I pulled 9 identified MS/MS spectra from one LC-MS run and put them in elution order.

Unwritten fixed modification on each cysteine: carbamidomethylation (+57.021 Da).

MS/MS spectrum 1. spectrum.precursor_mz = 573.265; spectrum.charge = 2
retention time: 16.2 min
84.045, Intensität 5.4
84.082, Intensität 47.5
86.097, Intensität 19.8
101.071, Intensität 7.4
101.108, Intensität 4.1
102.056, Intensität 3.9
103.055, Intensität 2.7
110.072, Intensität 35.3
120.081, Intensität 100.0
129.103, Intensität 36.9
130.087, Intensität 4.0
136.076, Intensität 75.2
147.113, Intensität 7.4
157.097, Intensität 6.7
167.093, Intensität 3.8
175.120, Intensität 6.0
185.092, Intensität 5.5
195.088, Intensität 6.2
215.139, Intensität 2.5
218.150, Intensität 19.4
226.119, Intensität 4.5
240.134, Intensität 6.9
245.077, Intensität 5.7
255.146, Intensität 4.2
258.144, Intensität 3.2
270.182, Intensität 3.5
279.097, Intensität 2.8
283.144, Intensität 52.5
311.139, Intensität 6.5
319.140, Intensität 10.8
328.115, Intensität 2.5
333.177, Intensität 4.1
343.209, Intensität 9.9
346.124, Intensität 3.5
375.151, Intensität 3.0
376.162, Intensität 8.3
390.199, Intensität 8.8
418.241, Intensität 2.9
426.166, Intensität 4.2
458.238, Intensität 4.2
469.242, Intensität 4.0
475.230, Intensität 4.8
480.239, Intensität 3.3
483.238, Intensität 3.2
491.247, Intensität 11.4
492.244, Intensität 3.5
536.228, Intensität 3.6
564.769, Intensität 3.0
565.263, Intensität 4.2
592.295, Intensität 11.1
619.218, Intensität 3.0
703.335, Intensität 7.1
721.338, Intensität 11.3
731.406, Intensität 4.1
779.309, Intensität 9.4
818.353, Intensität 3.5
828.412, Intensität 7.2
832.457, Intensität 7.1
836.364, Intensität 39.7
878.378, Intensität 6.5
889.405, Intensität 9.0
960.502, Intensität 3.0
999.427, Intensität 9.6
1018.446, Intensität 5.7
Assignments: y(1) = 147.113, y(2) = 218.150, y(3) = 333.177, y(4) = 390.199, b(2) = 226.119, b(3) = 283.144, y(1)-H2O = 129.103, y(1)-NH3 = 130.087, a(1) = 101.071, a(3) = 255.146, imm(Q-NH3) = 84.045, imm(K-NH3) = 84.082, imm(K) = 101.108
Peptide candidates:
- QPGSGGANSGDAK (98%)

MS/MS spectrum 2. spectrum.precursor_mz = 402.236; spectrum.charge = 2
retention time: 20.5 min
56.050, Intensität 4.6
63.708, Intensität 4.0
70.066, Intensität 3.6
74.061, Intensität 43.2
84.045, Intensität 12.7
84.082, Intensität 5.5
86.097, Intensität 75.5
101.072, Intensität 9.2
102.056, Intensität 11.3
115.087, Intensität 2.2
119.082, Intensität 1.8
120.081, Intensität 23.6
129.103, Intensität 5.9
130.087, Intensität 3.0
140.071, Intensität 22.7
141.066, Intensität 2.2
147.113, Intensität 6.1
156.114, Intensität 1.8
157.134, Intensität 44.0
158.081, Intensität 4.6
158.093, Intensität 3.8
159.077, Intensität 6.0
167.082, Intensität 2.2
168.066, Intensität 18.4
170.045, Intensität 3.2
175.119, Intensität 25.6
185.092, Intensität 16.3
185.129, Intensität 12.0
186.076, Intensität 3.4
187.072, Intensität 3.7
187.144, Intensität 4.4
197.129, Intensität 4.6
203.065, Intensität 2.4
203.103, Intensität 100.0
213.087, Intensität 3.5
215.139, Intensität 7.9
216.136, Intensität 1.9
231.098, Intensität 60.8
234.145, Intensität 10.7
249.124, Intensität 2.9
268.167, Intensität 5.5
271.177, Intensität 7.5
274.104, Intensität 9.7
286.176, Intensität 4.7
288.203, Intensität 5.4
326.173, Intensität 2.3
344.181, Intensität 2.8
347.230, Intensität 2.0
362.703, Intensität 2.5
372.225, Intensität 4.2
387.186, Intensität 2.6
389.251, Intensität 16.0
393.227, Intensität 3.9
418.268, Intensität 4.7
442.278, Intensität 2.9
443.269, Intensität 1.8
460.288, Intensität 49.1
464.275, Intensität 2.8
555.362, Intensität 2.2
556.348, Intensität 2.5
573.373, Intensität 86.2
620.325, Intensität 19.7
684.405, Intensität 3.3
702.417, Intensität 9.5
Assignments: y(1) = 175.119, y(2) = 288.203, y(3) = 389.251, y(4) = 460.288, y(5) = 573.373, y(6) = 702.417, b(2) = 231.098, b(3) = 344.181, y(1)-NH3 = 158.093, y(2)-NH3 = 271.177, y(3)-NH3 = 372.225, y(4)-H2O = 442.278, y(5)-H2O = 555.362, y(5)-NH3 = 556.348, y(6)-H2O = 684.405, b(2)-H2O = 213.087, b(3)-H2O = 326.173, a(1) = 74.061, a(2) = 203.103, precursor-H2O 2+ = 393.227, int. LA-CO = 157.134, int. LA = 185.129, int. TL-CO = 187.144, int. TL-H2O = 197.129, int. TL = 215.139, int. LAT-H2O = 268.167, int. LAT = 286.176, imm(E-H2O) = 84.045, imm(L/I) = 86.097, imm(E) = 102.056
Peptide candidates:
- TELATLR (98%)

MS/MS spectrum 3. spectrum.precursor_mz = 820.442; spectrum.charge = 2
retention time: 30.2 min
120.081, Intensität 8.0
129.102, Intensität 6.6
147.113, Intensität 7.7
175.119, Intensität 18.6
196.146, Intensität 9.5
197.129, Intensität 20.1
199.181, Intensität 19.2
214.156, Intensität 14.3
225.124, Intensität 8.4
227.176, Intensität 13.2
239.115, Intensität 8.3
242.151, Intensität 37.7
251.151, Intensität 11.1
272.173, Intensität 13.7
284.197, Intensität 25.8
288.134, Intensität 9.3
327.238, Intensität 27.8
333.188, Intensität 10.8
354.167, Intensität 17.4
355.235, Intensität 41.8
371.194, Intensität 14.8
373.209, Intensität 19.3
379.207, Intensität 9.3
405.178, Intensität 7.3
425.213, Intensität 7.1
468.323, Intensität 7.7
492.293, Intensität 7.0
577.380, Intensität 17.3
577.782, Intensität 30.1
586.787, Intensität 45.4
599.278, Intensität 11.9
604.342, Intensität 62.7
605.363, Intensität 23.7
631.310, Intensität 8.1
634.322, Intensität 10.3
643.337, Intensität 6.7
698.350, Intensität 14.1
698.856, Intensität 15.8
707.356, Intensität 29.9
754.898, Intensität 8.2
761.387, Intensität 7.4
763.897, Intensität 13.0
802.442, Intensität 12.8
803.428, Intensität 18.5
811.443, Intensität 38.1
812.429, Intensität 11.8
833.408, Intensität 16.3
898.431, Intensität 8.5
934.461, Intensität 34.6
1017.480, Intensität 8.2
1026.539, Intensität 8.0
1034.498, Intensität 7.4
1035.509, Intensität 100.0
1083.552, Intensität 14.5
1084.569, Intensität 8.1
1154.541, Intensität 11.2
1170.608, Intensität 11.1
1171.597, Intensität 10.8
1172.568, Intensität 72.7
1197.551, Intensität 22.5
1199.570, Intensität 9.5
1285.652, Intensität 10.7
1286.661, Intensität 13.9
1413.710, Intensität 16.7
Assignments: y(1) = 175.119, y(3) = 333.188, y(6) = 604.342, y(8) = 833.408, y(9) = 934.461, y(10) = 1035.509, y(11) = 1172.568, y(11) 2+ = 586.787, y(12) = 1285.652, y(14) = 1413.710, y(14) 2+ = 707.356, y(15) 2+ = 763.897, b(2) = 227.176, b(3) = 284.197, b(4) = 355.235, b(5) = 468.323, y(11)-H2O 2+ = 577.782, y(12)-H2O 2+ = 634.322, y(14)-H2O 2+ = 698.350, y(15)-H2O 2+ = 754.898, a(2) = 199.181, a(4) = 327.238, precursor-H2O 2+ = 811.443, int. HT = 239.115, int. LGA = 242.151, int. LH = 251.151, int. TISA = 373.209, int. GALH = 379.207, y(14)-H2O 2+ 13C = 698.856, y(12) 13C = 1286.661
Peptide candidates:
- ILGALHTTNDGTISAR (99%)

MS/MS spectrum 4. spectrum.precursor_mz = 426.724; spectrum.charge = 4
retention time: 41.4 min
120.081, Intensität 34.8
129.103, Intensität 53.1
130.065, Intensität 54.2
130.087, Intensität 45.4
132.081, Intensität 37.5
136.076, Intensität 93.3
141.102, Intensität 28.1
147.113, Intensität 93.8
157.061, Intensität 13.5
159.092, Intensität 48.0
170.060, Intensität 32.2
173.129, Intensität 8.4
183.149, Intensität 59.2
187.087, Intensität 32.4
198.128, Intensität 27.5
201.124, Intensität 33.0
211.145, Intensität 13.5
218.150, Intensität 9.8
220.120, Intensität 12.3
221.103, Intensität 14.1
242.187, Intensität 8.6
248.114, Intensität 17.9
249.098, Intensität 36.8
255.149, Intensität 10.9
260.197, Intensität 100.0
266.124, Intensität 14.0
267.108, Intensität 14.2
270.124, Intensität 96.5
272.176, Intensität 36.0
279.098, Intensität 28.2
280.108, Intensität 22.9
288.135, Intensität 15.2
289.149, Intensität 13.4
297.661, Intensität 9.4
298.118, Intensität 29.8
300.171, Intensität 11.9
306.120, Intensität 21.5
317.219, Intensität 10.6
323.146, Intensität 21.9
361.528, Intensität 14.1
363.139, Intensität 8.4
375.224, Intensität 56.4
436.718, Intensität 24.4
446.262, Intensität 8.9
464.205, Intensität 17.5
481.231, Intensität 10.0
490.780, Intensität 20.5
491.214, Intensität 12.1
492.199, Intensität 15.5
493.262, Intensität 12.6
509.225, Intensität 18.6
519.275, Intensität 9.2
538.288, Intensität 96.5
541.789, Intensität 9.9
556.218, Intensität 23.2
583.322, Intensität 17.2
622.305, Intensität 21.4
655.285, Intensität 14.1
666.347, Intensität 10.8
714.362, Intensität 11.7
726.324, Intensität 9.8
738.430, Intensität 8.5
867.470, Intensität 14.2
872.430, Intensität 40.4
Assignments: y(1) = 147.113, y(2) = 218.150, y(3) = 317.219, y(4) = 446.262, y(5) = 583.322, y(6) = 714.362, y(8) = 872.430, y(8) 2+ = 436.718, y(9) 2+ = 493.262, y(10) 2+ = 541.789, y(10) 3+ = 361.528, b(2) = 266.124, b(3) = 323.146, b(4) = 509.225, b(5) = 622.305, y(1)-H2O = 129.103, y(1)-NH3 = 130.087, y(2)-NH3 = 201.124, b(2)-H2O = 248.114, b(2)-NH3 = 249.098, b(3)-NH3 = 306.120, b(4)-H2O = 491.214, b(4)-NH3 = 492.199, a(4) = 481.231, imm(W) = 159.092
Peptide candidates:
- QHGWLPISAMHEVAK (99%)

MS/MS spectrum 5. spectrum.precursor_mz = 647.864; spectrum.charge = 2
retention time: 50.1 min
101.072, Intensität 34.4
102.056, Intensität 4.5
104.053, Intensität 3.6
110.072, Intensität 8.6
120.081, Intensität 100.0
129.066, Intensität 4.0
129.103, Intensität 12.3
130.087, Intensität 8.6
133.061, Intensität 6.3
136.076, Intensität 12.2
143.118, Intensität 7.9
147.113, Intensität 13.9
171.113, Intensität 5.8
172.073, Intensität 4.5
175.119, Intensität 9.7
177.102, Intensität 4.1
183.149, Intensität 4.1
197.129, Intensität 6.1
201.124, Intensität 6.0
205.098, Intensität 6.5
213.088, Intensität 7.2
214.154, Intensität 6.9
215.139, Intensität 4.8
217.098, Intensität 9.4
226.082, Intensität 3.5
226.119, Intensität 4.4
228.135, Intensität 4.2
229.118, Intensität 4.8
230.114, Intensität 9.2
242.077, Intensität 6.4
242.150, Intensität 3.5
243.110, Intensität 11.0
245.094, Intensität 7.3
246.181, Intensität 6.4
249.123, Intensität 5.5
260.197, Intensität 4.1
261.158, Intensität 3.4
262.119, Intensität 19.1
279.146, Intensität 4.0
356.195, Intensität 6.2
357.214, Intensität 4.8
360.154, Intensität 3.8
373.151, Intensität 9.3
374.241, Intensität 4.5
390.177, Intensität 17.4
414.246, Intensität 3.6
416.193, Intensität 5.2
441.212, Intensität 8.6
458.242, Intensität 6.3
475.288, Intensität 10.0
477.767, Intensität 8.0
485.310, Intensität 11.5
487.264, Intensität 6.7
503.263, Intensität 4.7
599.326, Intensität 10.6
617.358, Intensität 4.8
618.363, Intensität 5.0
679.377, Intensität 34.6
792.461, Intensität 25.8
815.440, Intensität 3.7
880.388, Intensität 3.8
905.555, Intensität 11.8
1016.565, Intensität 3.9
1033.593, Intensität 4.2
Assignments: y(1) = 147.113, y(2) = 246.181, y(3) = 374.241, y(4) = 475.288, y(6) = 679.377, y(7) = 792.461, b(2) = 262.119, b(3) = 390.177, b(4) = 503.263, y(1)-H2O = 129.103, y(1)-NH3 = 130.087, y(3)-NH3 = 357.214, b(2)-NH3 = 245.094, b(3)-NH3 = 373.151, int. IG-CO = 143.118, int. IG = 171.113, int. GF-CO = 177.102, int. GF = 205.098, int. QL-CO = 214.154, int. QV = 228.135, int. TQ = 230.114, int. QL = 242.150, int. NQ = 243.110, int. FT = 249.123, int. NQL = 356.195, imm(Q) = 101.072, imm(F) = 120.081
Peptide candidates:
- FNQLIGFTQVK (99%)

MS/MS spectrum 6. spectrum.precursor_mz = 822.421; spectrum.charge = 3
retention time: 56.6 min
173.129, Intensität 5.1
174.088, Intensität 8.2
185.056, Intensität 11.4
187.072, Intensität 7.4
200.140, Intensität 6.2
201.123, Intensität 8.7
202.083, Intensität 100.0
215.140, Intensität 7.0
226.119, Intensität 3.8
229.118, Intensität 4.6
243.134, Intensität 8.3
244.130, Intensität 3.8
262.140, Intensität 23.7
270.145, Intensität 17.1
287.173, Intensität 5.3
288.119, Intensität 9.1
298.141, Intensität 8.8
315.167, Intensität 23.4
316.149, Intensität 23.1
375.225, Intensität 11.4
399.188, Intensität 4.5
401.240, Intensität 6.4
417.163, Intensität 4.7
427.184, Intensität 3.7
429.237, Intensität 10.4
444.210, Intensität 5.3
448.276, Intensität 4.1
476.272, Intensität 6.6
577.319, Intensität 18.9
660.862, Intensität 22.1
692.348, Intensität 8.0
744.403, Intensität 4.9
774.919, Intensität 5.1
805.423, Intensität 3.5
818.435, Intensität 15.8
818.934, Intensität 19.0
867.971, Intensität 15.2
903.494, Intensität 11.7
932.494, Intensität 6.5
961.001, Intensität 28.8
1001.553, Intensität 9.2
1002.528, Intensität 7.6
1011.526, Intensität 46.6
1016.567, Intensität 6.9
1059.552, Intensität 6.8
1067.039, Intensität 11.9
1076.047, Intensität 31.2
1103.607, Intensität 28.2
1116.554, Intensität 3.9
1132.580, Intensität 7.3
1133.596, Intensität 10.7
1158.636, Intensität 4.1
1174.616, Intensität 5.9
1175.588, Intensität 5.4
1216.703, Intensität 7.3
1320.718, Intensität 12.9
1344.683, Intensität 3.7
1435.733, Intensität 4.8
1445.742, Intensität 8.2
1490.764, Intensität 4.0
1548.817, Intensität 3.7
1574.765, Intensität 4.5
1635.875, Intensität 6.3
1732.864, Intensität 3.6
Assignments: y(2) = 262.140, y(3) = 375.225, y(4) = 476.272, y(5) = 577.319, y(6) = 692.348, y(9) = 1001.553, y(11) = 1320.718, y(11) 2+ = 660.862, y(12) = 1435.733, y(13) = 1548.817, y(13) 2+ = 774.919, y(14) = 1635.875, y(14) 2+ = 818.435, y(15) 2+ = 867.971, y(16) 2+ = 932.494, y(17) 2+ = 961.001, y(18) 2+ = 1011.526, y(19) 2+ = 1076.047, y(20) 2+ = 1132.580, b(2) = 202.083, b(3) = 315.167, b(4) = 444.210, y(2)-H2O = 244.130, y(18)-H2O 2+ = 1002.528, y(19)-H2O 2+ = 1067.039, b(2)-NH3 = 185.056, b(3)-NH3 = 298.141, b(4)-NH3 = 427.184, a(2) = 174.088, a(3) = 287.173, int. GE = 187.072, int. TL = 215.140, int. EV = 229.118, int. IE = 243.134, int. ETG = 288.119, int. ETGE = 417.163, y(14) 2+ 13C = 818.934
Peptide candidates:
- SNIETGEVSLDYRPVIDTTLDK (99%)
Further peaks fit a co-eluting peptide: ISDLISINNNLTSIK (2+), giving b(2) = 201.123, b(3) = 316.149, b(4) = 429.237, y(4) = 448.276, y(8) = 903.494, y(10) = 1103.607

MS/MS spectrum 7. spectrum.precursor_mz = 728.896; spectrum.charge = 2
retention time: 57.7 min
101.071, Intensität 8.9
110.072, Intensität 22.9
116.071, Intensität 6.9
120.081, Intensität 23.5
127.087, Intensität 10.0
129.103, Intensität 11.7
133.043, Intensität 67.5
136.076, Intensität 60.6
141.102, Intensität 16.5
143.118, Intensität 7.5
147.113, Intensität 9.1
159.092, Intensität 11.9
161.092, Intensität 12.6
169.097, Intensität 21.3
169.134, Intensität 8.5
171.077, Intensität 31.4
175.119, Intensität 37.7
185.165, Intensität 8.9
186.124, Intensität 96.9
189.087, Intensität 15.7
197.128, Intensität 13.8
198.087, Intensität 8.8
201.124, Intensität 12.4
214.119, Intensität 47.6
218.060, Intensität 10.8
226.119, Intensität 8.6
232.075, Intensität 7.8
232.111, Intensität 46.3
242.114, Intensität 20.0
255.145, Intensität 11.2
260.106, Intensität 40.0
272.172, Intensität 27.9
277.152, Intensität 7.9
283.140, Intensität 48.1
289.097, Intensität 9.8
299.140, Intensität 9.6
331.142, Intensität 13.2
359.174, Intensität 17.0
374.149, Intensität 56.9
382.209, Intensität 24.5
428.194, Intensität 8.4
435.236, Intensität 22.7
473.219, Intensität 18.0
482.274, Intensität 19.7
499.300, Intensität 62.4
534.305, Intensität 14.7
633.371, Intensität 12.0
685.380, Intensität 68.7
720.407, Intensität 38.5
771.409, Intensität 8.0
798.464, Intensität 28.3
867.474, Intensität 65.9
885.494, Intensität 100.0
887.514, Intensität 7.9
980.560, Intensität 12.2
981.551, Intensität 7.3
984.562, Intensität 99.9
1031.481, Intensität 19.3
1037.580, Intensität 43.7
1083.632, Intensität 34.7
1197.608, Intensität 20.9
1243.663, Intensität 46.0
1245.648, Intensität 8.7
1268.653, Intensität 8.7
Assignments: y(1) = 175.119, y(5) = 499.300, y(6) = 685.380, y(7) = 798.464, y(8) = 885.494, y(9) = 984.562, y(10) = 1083.632, y(11) = 1243.663, b(2) = 214.119, b(3) = 374.149, b(4) = 473.219, y(5)-NH3 = 482.274, a(2) = 186.124, int. SI = 201.124, int. PGA = 226.119, int. VC-CO = 232.111, int. VC = 260.106, int. VCV = 359.174, imm(C(cam)) = 133.043, imm(W) = 159.092
Peptide candidates:
- NVCVVSIWPGAVR (99%)

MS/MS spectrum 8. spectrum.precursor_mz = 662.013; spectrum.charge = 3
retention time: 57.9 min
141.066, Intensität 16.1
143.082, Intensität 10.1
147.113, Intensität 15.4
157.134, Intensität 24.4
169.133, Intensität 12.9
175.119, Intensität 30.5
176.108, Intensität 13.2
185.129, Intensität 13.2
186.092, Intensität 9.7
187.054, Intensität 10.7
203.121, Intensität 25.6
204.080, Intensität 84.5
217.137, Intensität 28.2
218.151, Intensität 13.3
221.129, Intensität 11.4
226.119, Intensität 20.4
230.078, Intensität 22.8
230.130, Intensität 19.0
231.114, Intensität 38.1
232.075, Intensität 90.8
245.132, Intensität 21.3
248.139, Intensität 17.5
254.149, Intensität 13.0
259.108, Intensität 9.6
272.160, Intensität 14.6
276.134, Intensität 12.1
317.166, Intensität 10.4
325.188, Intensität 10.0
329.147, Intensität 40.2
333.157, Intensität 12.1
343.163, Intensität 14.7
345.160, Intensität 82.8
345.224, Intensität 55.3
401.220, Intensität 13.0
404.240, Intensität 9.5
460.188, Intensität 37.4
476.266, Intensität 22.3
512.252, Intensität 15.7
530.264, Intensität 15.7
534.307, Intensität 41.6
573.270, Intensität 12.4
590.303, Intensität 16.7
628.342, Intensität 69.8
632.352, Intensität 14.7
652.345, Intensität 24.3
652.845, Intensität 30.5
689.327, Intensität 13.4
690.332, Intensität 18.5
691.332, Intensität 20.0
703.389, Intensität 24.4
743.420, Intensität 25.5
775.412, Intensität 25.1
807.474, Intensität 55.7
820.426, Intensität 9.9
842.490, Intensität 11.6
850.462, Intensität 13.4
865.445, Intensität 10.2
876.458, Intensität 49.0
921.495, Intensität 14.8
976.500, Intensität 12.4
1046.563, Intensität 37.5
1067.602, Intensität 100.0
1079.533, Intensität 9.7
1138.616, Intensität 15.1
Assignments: y(1) = 147.113, y(2) = 218.151, y(6) = 743.420, y(7) = 842.490, y(9) = 1067.602, y(9) 2+ = 534.307, b(2) = 232.075, b(3) = 345.160, a(2) = 204.080, a(3) = 317.166, int. PQV = 325.188, int. VND = 329.147, int. NDI = 343.163, int. MVND = 460.188, int. PQVHQ = 590.303, int. PQVHQI = 703.389
Peptide candidates:
- CAIMVNDIPQVHQIFAK (90%)

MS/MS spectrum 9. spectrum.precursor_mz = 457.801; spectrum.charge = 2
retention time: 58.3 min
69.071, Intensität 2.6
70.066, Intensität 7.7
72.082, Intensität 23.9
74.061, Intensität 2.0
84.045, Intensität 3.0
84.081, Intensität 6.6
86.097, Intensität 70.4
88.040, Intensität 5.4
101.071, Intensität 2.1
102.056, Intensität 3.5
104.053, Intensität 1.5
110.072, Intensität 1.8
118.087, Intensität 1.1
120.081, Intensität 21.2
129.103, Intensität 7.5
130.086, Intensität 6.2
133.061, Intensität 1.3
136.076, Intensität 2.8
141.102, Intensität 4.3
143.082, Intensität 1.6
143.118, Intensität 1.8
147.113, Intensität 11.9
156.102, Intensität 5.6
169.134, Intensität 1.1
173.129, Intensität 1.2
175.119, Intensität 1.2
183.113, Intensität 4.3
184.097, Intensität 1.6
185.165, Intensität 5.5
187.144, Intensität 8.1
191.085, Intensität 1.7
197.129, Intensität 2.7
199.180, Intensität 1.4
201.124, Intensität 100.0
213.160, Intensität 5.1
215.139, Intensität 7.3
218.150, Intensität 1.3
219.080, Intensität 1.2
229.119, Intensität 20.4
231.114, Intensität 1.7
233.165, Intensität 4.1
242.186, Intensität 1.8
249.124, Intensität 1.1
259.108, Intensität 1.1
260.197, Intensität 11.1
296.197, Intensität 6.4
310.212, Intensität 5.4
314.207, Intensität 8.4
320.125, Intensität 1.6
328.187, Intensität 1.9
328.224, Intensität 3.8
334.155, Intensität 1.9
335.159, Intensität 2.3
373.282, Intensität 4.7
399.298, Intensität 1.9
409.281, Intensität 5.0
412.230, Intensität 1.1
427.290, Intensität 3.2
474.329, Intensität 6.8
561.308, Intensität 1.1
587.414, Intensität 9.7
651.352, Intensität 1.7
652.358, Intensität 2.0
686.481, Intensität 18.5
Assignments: y(1) = 147.113, y(2) = 260.197, y(3) = 373.282, y(4) = 474.329, y(5) = 587.414, y(6) = 686.481, b(2) = 229.119, b(3) = 328.187, y(1)-H2O = 129.103, y(1)-NH3 = 130.086, y(2)-H2O = 242.186, a(1) = 88.040, a(2) = 201.124, int. IV-CO = 185.165, int. LT-CO = 187.144, int. LT-H2O = 197.129, int. IV = 213.160, int. LT = 215.139, int. VLT-H2O = 296.197, int. LTI-H2O = 310.212, int. VLT = 314.207, int. LTI = 328.224, int. IVLT = 427.290, imm(V) = 72.082, imm(T) = 74.061, imm(K-NH3) = 84.081, imm(L/I) = 86.097
Peptide candidates:
- DIVLTILK (99%)

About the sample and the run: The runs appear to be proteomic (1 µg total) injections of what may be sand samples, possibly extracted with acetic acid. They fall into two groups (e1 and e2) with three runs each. The protein sample was treated with trypsin for digestion. Fragmentation mode: HCD.